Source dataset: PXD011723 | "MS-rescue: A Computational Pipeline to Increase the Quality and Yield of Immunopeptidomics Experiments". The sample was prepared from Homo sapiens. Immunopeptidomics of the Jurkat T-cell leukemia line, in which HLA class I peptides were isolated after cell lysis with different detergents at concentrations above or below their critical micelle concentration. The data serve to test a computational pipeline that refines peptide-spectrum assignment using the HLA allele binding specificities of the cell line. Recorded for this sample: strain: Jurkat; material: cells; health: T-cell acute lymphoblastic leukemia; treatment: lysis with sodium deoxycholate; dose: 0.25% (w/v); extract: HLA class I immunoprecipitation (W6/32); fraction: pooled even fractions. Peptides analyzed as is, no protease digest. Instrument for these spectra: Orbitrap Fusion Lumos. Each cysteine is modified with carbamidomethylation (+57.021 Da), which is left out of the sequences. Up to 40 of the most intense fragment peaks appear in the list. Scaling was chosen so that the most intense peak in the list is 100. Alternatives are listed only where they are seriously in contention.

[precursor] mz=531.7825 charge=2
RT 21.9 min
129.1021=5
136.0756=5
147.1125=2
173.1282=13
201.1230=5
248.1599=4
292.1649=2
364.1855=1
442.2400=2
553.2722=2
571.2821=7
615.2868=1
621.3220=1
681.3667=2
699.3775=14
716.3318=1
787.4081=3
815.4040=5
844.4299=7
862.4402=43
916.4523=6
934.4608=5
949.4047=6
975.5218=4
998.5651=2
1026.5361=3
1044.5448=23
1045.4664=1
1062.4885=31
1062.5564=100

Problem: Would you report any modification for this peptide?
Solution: Negative.

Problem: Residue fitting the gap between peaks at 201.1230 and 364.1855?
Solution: The peaks are 163.0625 apart, matching tyrosine (Y) with residue mass 163.0633.

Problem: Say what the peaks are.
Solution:
y1	147.1125
y2	248.1599
y4	442.2400
y5	571.2821
y6	699.3775
y7	862.4402
y8	975.5218
b2	201.1230
b3	364.1855
b5	621.3220
b7	815.4040
b8	916.4523
y1-H2O	129.1021
y5-H2O	553.2722
y6-H2O	681.3667
y7-H2O	844.4299
a2	173.1282
a7	787.4081
precursor	1062.5564
int. YK	292.1649
Imm-Y	136.0756

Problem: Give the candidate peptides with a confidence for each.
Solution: SLYKEGHTK
Confidence: 0.99
Could also be: none found

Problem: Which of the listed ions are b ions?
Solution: b2, b3, b5, b7 and b8.

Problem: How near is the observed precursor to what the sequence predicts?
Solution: Calc. m/z 531.7826, error -0.1 ppm.

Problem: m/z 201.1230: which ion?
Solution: The signal at m/z 201.1230 corresponds to b2, namely the first 2 residues (SL), charge 1+.

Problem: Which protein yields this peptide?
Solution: Chromodomain-helicase-DNA-binding protein 3 (CHD3, Q12873), residues 777 to 785.